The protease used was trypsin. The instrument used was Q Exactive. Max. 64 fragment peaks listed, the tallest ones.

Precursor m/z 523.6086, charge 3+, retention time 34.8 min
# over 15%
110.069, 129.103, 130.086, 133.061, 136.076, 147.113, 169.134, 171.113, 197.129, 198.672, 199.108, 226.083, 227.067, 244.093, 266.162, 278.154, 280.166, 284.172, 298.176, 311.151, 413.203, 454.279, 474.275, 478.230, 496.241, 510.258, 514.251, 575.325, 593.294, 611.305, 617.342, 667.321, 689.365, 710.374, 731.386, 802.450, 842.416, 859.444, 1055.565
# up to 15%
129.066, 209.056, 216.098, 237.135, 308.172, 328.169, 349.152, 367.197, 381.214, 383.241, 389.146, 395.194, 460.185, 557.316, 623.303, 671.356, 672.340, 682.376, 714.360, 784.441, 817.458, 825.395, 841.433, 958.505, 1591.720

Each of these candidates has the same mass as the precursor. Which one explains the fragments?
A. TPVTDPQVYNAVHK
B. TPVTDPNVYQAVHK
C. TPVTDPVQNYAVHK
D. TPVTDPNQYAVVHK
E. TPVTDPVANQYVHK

TPVTDPVQNYAVHK, labeled C.

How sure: high, 95%
Alternatives: PTVTDPVQNYAVHK (very low, 5%)
Annotated peaks, taking the likeliest candidate:
110.069 immonium H
129.103 y1-H2O
130.086 y1-NH3
136.076 immonium Y
147.113 y1
169.134 int(PV-CO)
171.113 a2
197.129 int(PV)
199.108 b2
237.135 int(VH)
266.162 y2-H2O
280.166 b3-H2O
284.172 y2
298.176 b3
308.172 int(AVH)
349.152 int(NYA)
381.214 b4-H2O
383.241 y3
413.203 int(PVTD)
454.279 y4
496.241 b5-H2O
510.258 int(PVTDP)
514.251 b5
593.294 b6-H2O
611.305 b6
617.342 y5
682.376 a7
710.374 b7
714.360 y6-NH3
731.386 y6
842.416 y7-NH3
859.444 y7
958.505 y8
1055.565 y9
Further peaks fit a co-eluting peptide: DQLNTPVMK, 2+, precursor 523.27. Ions: b2 244.093, y2 278.154, y4 474.275, y5 575.325, y6 689.365, y7 802.450